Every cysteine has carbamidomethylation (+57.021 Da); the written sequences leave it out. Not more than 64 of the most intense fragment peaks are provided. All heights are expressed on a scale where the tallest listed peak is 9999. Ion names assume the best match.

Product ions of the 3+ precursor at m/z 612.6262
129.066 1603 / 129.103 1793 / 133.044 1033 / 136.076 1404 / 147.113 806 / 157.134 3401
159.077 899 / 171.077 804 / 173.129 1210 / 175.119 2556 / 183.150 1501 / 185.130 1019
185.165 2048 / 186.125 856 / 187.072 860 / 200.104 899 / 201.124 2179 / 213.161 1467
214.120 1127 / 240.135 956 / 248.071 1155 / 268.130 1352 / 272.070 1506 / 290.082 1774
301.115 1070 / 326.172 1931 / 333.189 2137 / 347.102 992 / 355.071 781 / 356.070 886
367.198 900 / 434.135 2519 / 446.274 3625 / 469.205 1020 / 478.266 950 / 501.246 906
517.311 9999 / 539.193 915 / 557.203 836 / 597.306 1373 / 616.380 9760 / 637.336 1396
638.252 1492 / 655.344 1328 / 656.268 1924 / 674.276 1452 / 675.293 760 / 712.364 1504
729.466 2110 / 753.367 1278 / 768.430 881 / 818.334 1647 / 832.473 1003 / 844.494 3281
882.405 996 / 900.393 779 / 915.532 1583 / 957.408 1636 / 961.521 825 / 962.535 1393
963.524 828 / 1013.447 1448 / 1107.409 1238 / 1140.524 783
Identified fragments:
y1: 175.119
y3: 333.189
y4: 446.274
y5: 517.311
y6: 616.380
y7: 729.466
y8: 844.494
y9: 915.532
b2: 290.082
b10: 1107.409
b2-H2O: 272.070
b5-H2O: 557.203
b6-H2O: 656.268
int. AL-CO: 157.134
int. SA: 159.077
int. TV-CO: 173.129
int. AL: 185.130
int. IV-CO: 185.165
int. AD: 187.072
int. TV: 201.124
int. IV: 213.161
int. SC: 248.071
int. CAD: 347.102
int. SCAD: 434.135
C(cam) immonium: 133.044
Top hit: ECPSTVSCADIVALSAR, very high
Mods: only the fixed ones; Molecular formula: C74H126N22O28S2; Calculated monoisotopic mass: 1834.8553 Da; Matched intensity: 57%; Backbone bonds with an ion: 9 of 16; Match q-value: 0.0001

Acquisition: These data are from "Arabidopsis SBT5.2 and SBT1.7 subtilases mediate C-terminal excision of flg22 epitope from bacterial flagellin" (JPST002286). Sample conditions: organism: Arabidopsis thaliana; strain: Columbia; material: submerged culture medium; genotype: wild type; medium: B5 liquid medium with 1% sucrose; extract: Lys-C/trypsin digest. The proteins had been digested by trypsin. Instrument used: Q Exactive. Fragmentation used: HCD.